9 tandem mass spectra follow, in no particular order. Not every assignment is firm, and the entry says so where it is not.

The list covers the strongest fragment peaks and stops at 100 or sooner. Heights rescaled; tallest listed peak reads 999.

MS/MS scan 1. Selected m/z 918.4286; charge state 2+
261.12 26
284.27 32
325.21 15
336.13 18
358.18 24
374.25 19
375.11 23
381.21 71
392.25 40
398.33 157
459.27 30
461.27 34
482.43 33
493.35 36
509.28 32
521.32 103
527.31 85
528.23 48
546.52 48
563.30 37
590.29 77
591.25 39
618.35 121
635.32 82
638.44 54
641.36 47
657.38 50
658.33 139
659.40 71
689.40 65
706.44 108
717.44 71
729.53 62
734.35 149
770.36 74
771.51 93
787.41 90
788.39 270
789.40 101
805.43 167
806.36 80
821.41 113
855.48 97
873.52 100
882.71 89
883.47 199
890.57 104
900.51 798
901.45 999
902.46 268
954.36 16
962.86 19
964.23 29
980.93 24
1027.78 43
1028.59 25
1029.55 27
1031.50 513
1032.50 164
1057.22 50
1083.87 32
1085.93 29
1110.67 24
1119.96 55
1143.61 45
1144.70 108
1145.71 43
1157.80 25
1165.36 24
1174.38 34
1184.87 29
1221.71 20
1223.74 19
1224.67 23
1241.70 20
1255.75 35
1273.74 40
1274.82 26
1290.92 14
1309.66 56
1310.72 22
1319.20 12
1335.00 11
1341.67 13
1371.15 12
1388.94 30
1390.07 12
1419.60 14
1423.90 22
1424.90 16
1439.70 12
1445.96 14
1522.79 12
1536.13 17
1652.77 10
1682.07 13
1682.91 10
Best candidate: GNEFDELIPYMENVR[+10.0083]
Match probability: 0.99
Calculated mass: 1834.8435 Da
Error: -0.5 ppm
Cleavages seen: 8 of 14
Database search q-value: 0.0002
Observed mass: 1834.843 Da
Order not fixed by the main ion series: G1-D5, I8-P9, V14-R15
Ions assigned:
mz,ion
284.27,y2+ +VR[+10.0083]
398.33,y3+ +N
527.31,y4+ +E
658.33,y5+ +M
821.41,y6+ +Y
1031.50,y8+ +IP
1144.70,y9+ +L
1273.74,y10+ +E
563.30,b5+
805.43,b7+ +EL
1309.66,b11+
381.21,y3-NH3+
509.28,y4-H2O+
641.36,y5-NH3+
1255.75,y10-H2O+
787.41,b7-H2O+
788.39,b7-NH3+
900.51,b8-H2O+
901.45,b8-NH3+ or y7-NH3+
659.40,y5+ M+1
789.40,b7-NH3+ M+1
806.36,b7+ M+1
1032.50,y8+ M+1
1145.71,y9+ M+1
1274.82,y10+ M+1
1310.72,b11+ M+1

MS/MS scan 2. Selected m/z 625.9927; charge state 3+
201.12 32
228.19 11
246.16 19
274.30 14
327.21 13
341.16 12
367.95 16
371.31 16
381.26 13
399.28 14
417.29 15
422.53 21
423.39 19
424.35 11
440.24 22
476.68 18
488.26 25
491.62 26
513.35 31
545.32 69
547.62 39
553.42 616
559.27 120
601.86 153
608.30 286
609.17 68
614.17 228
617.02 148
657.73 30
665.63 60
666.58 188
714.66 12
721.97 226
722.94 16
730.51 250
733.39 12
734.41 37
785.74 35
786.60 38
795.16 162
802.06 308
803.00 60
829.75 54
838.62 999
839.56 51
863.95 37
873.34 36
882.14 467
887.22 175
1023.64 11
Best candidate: LSSEQELNIQHLANGSK[+8.0142]
Match probability: 0.99
Calculated mass: 1874.9578 Da
Error: -0.8 ppm
Cleavages seen: 8 of 16
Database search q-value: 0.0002
Observed mass: 1874.956 Da
Order not fixed by the main ion series: L7-N8, I9-Q10, H11-K17
Ions assigned:
mz,ion
734.41,y7+
488.26,y9++ +IQ
601.86,y11++ +LN
666.58,y12++ +E
730.51,y13++ +Q
795.16,y14++ +E
838.62,y15++ +S
559.27,y15+++
882.14,y16++ +S
201.12,b2+ +LS
553.42,y15-H2O+++

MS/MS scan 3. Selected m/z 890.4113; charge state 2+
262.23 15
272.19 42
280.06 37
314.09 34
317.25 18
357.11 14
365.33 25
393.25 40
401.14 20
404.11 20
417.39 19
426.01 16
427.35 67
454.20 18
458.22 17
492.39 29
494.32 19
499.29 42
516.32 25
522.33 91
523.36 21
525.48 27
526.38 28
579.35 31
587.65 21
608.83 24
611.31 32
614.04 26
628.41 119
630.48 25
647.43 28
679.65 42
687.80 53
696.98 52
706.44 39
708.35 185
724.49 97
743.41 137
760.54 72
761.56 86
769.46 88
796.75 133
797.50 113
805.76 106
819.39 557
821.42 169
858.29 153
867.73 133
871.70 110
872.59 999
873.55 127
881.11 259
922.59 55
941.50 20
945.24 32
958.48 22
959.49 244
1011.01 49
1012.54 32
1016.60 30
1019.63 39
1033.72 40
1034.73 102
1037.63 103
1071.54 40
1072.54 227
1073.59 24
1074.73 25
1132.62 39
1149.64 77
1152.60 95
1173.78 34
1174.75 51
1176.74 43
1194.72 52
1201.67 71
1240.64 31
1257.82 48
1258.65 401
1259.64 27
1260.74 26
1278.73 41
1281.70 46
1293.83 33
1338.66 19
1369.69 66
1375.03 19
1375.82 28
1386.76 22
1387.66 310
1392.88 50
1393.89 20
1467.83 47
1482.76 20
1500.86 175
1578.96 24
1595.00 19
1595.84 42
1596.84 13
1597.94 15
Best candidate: AAHLEGELTDDEWQR[+10.0083]
Match probability: 0.99
Calculated mass: 1778.8099 Da
Error: -1.0 ppm
Cleavages seen: 13 of 14
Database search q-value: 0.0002
Observed mass: 1778.808 Da
Order not fixed by the main ion series: none
Ions assigned:
mz,ion
499.29,y3+ +WQR[+10.0083]
628.41,y4+ +E
743.41,y5+ +D
858.29,y6+ +D
959.49,y7+ +T
1072.54,y8+ +L
1201.67,y9+ +E
1258.65,y10+ +G
1387.66,y11+ +E
1500.86,y12+ +L
819.39,y13++ +H
393.25,b4+
522.33,b5+ +E
579.35,b6+ +G
708.35,b7+ +E
821.42,b8+ +L
922.59,b9+ +T
1037.63,b10+ +D
1152.60,b11+ +D
1281.70,b12+ +E
1467.83,b13+ +W
1595.84,b14+ +Q
611.31,y4-NH3+
941.50,y7-H2O+
1240.64,y10-H2O+
1369.69,y11-H2O+
1482.76,y12-H2O+
262.23,b3-H2O+
1019.63,b10-H2O+
365.33,a4+
523.36,b5+ M+1
1073.59,y8+ M+1
1259.64,y10+ M+1
1596.84,b14+ M+1

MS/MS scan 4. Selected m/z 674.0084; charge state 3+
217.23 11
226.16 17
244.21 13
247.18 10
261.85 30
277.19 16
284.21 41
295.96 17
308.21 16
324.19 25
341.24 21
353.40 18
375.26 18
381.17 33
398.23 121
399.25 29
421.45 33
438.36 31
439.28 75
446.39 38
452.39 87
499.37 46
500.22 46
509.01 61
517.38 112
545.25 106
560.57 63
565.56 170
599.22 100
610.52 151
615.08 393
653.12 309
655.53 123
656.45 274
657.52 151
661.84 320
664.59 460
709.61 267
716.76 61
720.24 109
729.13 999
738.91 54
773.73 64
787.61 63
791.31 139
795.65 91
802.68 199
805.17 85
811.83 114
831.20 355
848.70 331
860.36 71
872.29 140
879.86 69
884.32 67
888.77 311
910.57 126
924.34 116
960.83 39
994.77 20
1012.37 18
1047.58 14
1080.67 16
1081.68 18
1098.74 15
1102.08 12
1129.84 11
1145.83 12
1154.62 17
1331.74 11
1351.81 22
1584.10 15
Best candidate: ENDGFEVVLLGIKDDNNK via the M+1 peak
Match probability: 0.99
Calculated mass: 2017.9956 Da
Cleavages seen: 9 of 17
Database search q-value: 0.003
Observed mass: 2019.003 Da (M+1 peak)
Order not fixed by the main ion series: E1-N2, G11-K18
Ions assigned:
mz,ion
452.39,y8++
509.01,y9++ +L
565.56,y10++ +L
615.08,y11++ +V
664.59,y12++ +V
729.13,y13++ +E
802.68,y14++ +F
831.20,y15++ +G
888.77,y16++ +D
791.31,b7+
655.53,y12-H2O++
341.24,b3-H2O+
398.23,b4-H2O+
545.25,b5-H2O+
872.29,b8-H2O+
720.24,y13-H2O++ or y13-NH3++
399.25,b4-H2O+ M+1

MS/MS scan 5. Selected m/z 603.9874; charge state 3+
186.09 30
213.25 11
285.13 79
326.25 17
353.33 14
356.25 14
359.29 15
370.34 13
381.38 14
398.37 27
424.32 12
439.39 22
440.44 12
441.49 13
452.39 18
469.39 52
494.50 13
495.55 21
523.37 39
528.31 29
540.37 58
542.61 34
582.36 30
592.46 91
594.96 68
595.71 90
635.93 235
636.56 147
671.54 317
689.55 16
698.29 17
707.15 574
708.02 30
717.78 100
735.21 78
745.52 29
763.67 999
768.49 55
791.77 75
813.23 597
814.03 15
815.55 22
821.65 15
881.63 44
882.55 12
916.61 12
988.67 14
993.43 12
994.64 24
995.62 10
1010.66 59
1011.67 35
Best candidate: GQVLAAPGSITPH[+57.0215]TEFK
Match probability: 0.60
Lower-ranked matches: GQVLAAPGSITPHTE[+57.0215]FK (confidence 0.10)
Same sequence; the site is what is uncertain.
Observed mass: 1808.940 Da
Ions assigned, assuming the first:
mz,ion
815.55,y6+
635.93,y11++
671.54,y12++ +A
707.15,y13++ +A
763.67,y14++ +L
813.23,y15++ +V
542.61,y15+++
186.09,b2+ +GQ
285.13,b3+ +V
398.37,b4+ +L
469.39,b5+ +A
540.37,b6+ +A
523.37,b6-NH3+

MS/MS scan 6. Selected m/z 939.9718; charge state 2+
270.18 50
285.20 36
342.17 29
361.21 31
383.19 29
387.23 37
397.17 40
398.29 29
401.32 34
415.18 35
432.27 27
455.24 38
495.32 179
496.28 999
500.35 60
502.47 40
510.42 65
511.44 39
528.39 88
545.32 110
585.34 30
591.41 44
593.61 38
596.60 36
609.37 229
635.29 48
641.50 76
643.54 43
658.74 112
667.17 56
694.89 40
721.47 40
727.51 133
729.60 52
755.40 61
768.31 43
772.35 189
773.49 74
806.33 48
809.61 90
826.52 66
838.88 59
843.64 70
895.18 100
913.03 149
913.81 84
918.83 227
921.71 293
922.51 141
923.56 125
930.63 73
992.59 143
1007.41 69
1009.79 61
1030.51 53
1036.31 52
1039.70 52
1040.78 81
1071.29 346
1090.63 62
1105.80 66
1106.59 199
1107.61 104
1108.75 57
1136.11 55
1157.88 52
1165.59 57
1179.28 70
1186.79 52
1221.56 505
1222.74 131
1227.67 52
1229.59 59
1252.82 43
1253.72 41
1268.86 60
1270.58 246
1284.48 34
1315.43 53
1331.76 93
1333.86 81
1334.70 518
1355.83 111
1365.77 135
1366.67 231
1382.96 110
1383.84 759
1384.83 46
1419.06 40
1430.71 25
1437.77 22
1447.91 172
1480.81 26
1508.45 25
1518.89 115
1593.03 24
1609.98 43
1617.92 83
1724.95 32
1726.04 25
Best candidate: FNVAILDNGYYLPEDK[+8.0142]
Match probability: 0.99
Calculated mass: 1877.9291 Da
Error: -0.0 ppm
Cleavages seen: 13 of 15
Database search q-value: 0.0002
Observed mass: 1877.929 Da
Order not fixed by the main ion series: F1-N2, G9-Y10
Ions assigned:
mz,ion
270.18,y2+ +DK[+8.0142]
496.28,y4+ +PE
609.37,y5+ +L
772.35,y6+ +Y
992.59,y8+ +GY
1106.59,y9+ +N
1221.56,y10+ +D
1334.70,y11+ +L
1447.91,y12+ +I
1518.89,y13+ +A
1617.92,y14+ +V
809.61,y14++
361.21,b3+ +FNV
432.27,b4+ +A
545.32,b5+ +I
1270.58,b11+
1383.84,b12+ +L
1480.81,b13+ +P
1609.98,b14+ +E
1724.95,b15+ +D
591.41,y5-H2O+
1430.71,y12-NH3+
415.18,b4-NH3+
528.39,b5-NH3+
641.50,b6-NH3+
1090.63,b10-NH3+
1365.77,b12-H2O+
1366.67,b12-NH3+
1355.83,a12+
658.74,b6+ or y11-H2O++
1222.74,y10+ M+1
1384.83,b12+ M+1
1726.04,b15+ M+1

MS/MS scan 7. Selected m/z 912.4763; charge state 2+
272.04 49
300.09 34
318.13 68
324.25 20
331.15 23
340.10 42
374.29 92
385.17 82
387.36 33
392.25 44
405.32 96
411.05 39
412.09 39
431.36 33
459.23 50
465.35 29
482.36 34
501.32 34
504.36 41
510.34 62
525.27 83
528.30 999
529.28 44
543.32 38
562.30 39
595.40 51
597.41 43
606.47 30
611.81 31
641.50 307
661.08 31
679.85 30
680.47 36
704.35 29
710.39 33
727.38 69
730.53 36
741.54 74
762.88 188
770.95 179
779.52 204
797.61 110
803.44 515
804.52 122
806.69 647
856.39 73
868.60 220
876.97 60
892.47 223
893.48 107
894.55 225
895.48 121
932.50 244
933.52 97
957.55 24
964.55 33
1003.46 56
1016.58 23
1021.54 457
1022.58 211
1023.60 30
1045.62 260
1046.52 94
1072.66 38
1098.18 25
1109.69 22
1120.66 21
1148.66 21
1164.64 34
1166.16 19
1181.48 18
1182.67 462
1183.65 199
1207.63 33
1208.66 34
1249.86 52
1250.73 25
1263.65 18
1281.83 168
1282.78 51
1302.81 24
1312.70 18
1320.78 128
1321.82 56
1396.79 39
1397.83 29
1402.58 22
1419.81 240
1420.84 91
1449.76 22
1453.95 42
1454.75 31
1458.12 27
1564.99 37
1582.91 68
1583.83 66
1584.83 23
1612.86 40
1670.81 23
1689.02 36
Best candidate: IVSAGDVHLEPMAVYSK[+8.0142]
Match probability: 0.99
Calculated mass: 1822.9379 Da
Error: +0.1 ppm
Cleavages seen: 11 of 16
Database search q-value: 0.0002
Observed mass: 1822.938 Da
Order not fixed by the main ion series: I1-V2, A4-G5, P11-A13, S16-K17
Ions assigned:
mz,ion
405.32,y3+ +YSK[+8.0142]
504.36,y4+ +V
803.44,y7+ +PMA
932.50,y8+ +E
1045.62,y9+ +L
1182.67,y10+ +H
1281.83,y11+ +V
641.50,y11++
1396.79,y12+ +D
762.88,y14++ +AG
806.69,y15++ +S
543.32,b6+
779.52,b8+ +VH
892.47,b9+ +L
1021.54,b10+ +E
1320.78,b13+ +PMA
1419.81,b14+ +V
1582.91,b15+ +Y
387.36,y3-H2O+
1164.64,y10-H2O+
1263.65,y11-H2O+
797.61,y15-H2O++
525.27,b6-H2O+
1302.81,b13-H2O+
804.52,y7+ M+1
893.48,b9+ M+1
933.52,y8+ M+1
1022.58,b10+ M+1
1046.52,y9+ M+1
1183.65,y10+ M+1
1282.78,y11+ M+1
1321.82,b13+ M+1
1397.83,y12+ M+1
1420.84,b14+ M+1
1583.83,b15+ M+1

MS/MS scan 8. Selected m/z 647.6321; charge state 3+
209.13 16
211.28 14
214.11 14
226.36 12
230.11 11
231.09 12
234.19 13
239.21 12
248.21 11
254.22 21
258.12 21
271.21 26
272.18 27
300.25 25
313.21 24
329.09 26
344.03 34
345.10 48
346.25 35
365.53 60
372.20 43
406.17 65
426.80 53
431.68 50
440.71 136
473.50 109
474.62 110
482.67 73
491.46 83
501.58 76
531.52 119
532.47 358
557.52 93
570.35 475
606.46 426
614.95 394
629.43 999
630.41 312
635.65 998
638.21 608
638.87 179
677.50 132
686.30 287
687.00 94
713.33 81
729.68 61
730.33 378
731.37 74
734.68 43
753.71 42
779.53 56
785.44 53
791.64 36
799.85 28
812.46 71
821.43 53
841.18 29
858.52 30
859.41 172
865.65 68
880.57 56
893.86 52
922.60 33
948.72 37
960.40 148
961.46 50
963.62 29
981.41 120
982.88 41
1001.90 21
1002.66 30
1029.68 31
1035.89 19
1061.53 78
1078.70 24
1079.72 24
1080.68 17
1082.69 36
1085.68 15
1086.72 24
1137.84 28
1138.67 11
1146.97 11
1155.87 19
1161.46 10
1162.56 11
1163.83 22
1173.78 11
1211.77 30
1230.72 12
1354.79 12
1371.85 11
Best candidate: YK[+8.0142]HDNLTTTEC[+57.0215]PTC[+57.0215]GK[+8.0142]
Match probability: 0.99
Calculated mass: 1939.8739 Da
Error: +0.3 ppm
Cleavages seen: 11 of 15
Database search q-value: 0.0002
Observed mass: 1939.874 Da
Order not fixed by the main ion series: Y1-K2, H3-N5, P12-T13
Ions assigned:
mz,ion
372.20,y3+ +C[+57.0215]GK[+8.0142]
570.35,y5+ +PT
730.33,y6+ +C[+57.0215]
859.41,y7+ +E
960.40,y8+ +T
1061.53,y9+ +T
531.52,y9++
1162.56,y10+ +T
638.21,y11++ +L
821.43,y14++ +HDN
300.25,b2+ +YK[+8.0142]
779.53,b6+
440.71,b7++ +T
981.41,b8+ +T
491.46,b8++
1082.69,b9+ +T
1211.77,b10+ +E
606.46,b10++
785.44,b13++ +C[+57.0215]PT
865.65,b14++ +C[+57.0215]
893.86,b15++ +G
713.33,y6-NH3+
629.43,y11-H2O++
677.50,b11-H2O++
272.18,a2+
686.30,b11++ or y12-H2O++
731.37,y6+ M+1
961.46,y8+ M+1

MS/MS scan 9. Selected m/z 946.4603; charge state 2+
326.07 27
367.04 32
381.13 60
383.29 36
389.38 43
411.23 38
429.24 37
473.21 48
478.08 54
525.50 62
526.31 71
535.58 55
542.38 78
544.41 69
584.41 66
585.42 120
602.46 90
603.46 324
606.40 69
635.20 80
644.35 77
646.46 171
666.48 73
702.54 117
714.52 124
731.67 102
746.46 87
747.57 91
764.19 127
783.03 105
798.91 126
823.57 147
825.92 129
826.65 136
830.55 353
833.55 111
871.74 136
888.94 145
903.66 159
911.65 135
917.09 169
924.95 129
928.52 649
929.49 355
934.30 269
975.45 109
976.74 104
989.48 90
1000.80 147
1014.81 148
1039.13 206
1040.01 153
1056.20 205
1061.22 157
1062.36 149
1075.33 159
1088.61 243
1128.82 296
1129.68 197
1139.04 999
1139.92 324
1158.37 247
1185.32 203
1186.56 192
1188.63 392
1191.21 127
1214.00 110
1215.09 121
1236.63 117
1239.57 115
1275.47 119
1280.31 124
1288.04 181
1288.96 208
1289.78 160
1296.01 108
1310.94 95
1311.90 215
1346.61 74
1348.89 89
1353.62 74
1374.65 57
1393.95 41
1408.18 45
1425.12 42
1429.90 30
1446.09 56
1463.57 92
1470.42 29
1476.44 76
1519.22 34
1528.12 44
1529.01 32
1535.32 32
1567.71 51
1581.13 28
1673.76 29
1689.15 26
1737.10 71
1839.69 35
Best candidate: TVEVDGYNAIQVGFEDK[+8.0142]
Match probability: 0.99
Calculated mass: 1890.9091 Da
Error: -1.6 ppm
Cleavages seen: 9 of 16
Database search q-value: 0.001
Observed mass: 1890.906 Da
Order not fixed by the main ion series: T1-V4, A9-I10, F14-K17
Ions assigned:
mz,ion
603.46,y5+
702.54,y6+ +V
830.55,y7+ +Q
1014.81,y9+ +AI
1128.82,y10+ +N
646.46,y11++ +Y
1348.89,y12+ +G
429.24,b4+
544.41,b5+ +D
1346.61,b13+
585.42,y5-H2O+
411.23,b4-H2O+
526.31,b5-H2O+
584.41,b6-NH3+
746.46,b7-H2O+
1129.68,y10+ M+1

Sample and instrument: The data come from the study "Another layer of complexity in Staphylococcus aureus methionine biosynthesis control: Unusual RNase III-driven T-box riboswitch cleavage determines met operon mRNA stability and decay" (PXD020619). The sample derives from Staphylococcus aureus subsp. aureus str. Newman. The study examines how a T-box riboswitch and RNase III/RNase J-mediated RNA decay control the methionine biosynthesis operon metICFE-mdh in Staphylococcus aureus. For proteomics, bacteria grown in chemically defined medium without methionine were given methionine and sampled over time, both for label-free protein quantification and for protein half-life determination by a SILAC-style heavy/light arginine and lysine medium switch. Digest: trypsin. Expect fragment mass errors of up to 0.5 m/z.